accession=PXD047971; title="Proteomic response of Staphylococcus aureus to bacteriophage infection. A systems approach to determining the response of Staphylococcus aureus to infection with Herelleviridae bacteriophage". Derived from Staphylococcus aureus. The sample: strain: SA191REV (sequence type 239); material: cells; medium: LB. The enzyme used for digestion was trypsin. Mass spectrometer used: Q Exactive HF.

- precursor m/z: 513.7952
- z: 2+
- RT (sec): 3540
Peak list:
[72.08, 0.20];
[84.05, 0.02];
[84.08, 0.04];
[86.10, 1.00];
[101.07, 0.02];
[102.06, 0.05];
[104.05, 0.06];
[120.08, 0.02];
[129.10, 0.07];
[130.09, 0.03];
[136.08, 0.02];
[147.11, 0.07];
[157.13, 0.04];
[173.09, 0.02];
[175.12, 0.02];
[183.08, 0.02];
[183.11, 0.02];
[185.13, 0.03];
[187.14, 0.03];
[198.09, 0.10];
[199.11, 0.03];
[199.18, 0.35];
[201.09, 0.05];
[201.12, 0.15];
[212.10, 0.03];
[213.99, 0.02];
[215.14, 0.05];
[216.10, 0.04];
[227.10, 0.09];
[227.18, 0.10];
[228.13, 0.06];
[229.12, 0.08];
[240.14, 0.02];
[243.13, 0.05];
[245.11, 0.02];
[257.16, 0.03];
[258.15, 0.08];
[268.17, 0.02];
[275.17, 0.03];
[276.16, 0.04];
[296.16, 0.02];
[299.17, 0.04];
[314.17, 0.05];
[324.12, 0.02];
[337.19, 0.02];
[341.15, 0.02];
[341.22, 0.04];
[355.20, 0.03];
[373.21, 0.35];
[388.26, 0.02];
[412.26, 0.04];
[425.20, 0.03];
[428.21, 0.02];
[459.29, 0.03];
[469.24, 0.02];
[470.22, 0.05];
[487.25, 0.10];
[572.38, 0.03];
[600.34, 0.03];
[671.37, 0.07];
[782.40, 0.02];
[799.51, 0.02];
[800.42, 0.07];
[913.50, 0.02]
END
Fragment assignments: immonium E-H2O (84.05) | immonium K-NH3 (84.08) | immonium L/I (86.10) | immonium E (102.06) | y(1)-H2O (129.10) | y(1)-NH3 (130.09) | y(1) (147.11) | int AI-CO (157.13) | int EA-CO (173.09) | int EA-H2O (183.08) | int AI (185.13) | int PE-CO (199.11) | a(2) (199.18) | int EA (201.09) | int NP (212.10) | int LE-CO (215.14) | int PE (227.10) | b(2) (227.18) | int IN (228.13) | int LE (243.13) | y(2)-H2O (258.15) | y(2) (276.16) | int LEA-H2O (296.16) | int AIN (299.17) | int LEA (314.17) | int NPE (341.15) | y(3)-H2O (355.20) | y(3) (373.21) | int EAIN (428.21) | y(4)-H2O (469.24) | y(4)-NH3 (470.22) | y(4) (487.25) | y(5) (600.34) | y(6) (671.37) | y(7)-H2O (782.40) | y(7) (800.42) | y(8) (913.50)
Interpretation: ILEAINPEK
Chance of being right: 99%
Mods: none | Error: +0.1 ppm | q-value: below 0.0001 | Protein: Bifunctional protein FolD (folD, Q99V34) | Location: 109-117 | Precursor neutral mass: 1025.576 Da | Stretches of unproven order: none
Probably co-isolated: VEAGVIAIQK [z=2] - b(2) (229.12) | y(2) (275.17) | y(3) (388.26) | y(4) (459.29) | y(5) (572.38) | y(8) (799.51)